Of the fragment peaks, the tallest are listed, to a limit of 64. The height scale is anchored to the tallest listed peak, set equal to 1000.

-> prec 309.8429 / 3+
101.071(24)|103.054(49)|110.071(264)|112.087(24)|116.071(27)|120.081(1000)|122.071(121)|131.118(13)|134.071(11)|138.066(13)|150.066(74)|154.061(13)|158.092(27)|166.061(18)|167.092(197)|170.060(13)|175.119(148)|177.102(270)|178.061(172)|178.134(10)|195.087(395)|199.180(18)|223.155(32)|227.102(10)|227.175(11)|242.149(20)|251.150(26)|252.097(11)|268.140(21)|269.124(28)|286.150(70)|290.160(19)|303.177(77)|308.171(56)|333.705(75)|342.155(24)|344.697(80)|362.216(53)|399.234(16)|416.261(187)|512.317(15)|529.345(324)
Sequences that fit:
1. GFGHLLQR: 99%
Molecular formula: C42H66N14O10
Intensity explained: 83%
Measured neutral mass: 926.507 Da
Residues whose order the peaks leave open: G1-F2
What each peak is:
101.071(24) <Q immonium>|103.054(49) <?>|110.071(264) <H immonium>|112.087(24) <R-NH3 immonium>|116.071(27) <?>|120.081(1000) <F immonium>|122.071(121) <?>|131.118(13) <?>|134.071(11) <?>|138.066(13) <?>|150.066(74) <?>|154.061(13) <?>|158.092(27) <y1-NH3>|166.061(18) <?>|167.092(197) <GH-CO internal>|170.060(13) <?>|175.119(148) <y1>|177.102(270) <a2>|178.061(172) <?>|178.134(10) <?>|195.087(395) <GH internal>|199.180(18) <LL-CO internal>|223.155(32) <HL-CO internal>|227.102(10) <?>|227.175(11) <LL internal>|242.149(20) <LQ internal>|251.150(26) <HL internal>|252.097(11) <?>|268.140(21) <?>|269.124(28) <?>|286.150(70) <y2-NH3>|290.160(19) <?>|303.177(77) <y2>|308.171(56) <GHL internal>|333.705(75) <y5++>|342.155(24) <FGH internal>|344.697(80) <?>|362.216(53) <y6++>|399.234(16) <y3-NH3>|416.261(187) <y3>|512.317(15) <y4-NH3>|529.345(324) <y4>

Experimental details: Sample origin: Rattus norvegicus. The enzyme used for digestion was trypsin.